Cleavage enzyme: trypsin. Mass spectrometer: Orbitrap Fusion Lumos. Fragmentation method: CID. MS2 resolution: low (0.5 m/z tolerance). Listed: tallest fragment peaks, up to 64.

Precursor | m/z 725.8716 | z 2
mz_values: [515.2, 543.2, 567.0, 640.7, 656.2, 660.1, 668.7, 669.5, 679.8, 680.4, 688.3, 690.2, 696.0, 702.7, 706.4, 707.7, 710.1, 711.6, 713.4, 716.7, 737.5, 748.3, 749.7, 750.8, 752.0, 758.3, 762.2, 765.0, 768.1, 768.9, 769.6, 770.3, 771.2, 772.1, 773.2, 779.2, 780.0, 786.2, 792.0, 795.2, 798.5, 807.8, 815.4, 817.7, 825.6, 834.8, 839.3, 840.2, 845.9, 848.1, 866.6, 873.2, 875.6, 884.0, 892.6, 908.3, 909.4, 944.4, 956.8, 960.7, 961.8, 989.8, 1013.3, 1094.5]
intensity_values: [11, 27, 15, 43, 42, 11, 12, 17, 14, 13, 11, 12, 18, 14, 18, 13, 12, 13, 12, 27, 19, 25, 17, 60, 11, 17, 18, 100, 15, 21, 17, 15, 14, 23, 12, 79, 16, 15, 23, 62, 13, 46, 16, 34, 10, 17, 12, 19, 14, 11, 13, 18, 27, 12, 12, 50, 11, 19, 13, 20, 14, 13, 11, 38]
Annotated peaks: 795.2 -> y6; 908.3 -> y7 +I; 1094.5 -> y8 +W; 640.7 -> y9(2+) +W; 543.2 -> b4; 656.2 -> b5 +I; 1013.3 -> b8 +DLE; 515.2 -> a4; 716.7 -> parent-18(2+); 909.4 -> y7 iso1
Best hit: IGWWIDLEQYK
Match probability: 99%
Modifications: none
Matched intensity: 23%
Backbone bonds with an ion: 5 of 10
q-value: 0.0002
Observed mass: 1449.729 Da
Order taken from the database: I1-G2, D6-E8, Q9-K11